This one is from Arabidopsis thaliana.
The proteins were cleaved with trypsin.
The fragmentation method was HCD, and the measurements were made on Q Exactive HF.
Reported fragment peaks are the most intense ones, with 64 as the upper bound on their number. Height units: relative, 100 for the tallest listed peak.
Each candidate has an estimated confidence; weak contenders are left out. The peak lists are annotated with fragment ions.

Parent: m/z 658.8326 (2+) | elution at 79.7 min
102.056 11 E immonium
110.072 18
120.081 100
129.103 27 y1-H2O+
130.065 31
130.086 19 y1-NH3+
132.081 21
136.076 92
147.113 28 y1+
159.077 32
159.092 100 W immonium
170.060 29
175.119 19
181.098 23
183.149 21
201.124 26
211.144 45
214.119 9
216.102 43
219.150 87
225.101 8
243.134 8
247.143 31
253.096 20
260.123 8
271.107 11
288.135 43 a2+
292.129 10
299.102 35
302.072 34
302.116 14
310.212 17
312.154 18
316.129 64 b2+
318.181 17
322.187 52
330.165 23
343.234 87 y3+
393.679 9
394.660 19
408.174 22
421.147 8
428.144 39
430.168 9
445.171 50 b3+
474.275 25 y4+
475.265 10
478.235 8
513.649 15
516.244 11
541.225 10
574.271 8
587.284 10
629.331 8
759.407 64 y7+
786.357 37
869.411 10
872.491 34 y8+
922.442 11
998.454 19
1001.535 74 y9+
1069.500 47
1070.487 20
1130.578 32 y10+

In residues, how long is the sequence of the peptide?
Residue count: 11.

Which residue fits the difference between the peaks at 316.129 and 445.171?
The spacing comes out at 129.042. That corresponds to glutamate (E), residue mass 129.043.

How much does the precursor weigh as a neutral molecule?
Subtract 1.00728 from the m/z and multiply the result by 2: 1315.651 Da.

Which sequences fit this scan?
WEELVGEMPVK, probability 99%

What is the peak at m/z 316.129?
The ion b2+ accounts for m/z 316.129: the first 2 residues (WE), charge 1+.

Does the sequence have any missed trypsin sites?
No.

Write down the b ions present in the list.
b2 and b3.